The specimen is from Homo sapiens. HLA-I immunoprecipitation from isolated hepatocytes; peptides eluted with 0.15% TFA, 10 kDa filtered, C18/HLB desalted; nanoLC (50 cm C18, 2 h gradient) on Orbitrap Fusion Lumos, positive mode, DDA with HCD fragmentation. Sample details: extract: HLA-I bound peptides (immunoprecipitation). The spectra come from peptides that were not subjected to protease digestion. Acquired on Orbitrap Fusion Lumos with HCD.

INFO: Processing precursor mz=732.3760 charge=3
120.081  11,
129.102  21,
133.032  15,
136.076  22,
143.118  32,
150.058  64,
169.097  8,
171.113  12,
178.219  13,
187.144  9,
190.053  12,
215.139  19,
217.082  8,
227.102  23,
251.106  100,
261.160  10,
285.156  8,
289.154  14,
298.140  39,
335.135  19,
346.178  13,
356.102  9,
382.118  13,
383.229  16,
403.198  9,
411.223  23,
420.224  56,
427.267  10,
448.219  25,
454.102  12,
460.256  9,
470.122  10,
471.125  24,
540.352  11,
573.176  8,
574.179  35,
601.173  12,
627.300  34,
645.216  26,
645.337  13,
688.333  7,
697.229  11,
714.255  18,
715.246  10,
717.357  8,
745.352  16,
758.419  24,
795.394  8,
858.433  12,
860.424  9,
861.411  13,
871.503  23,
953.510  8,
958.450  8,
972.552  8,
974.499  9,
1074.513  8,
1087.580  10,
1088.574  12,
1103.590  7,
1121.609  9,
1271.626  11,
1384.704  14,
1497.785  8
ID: GLGGYPEAITDPAYKGQILTM
Probability: 90%
Modifications: none
Molecular formula: C99H155N23O31S
Calculated monoisotopic mass: 2194.0980 Da
Precursor mass error: +3.7 ppm
Explained intensity: 48%
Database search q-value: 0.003
Neutral mass: 2194.106 Da
Annotation: 136.08 [imm(Y)]; 143.12 [a2]; 150.06 [y1]; 171.11 [b2]; 251.11 [y2]; 285.16 [b4]; 298.14 [int. PEA]; 346.18 [y3-18]; 411.22 [int. PEAI]; 420.22 [a5]; 427.27 [int. KGQI]; 448.22 [b5]; 460.26 [int. PAYK]; 627.30 [int. PEAITD]; 645.34 [int. PAYKGQ]; 717.36 [a8]; 745.35 [b8]; 858.43 [b9]; 953.51 [y8]; 1074.51 [b11]; 1103.59 [y10-18]; 1121.61 [y10]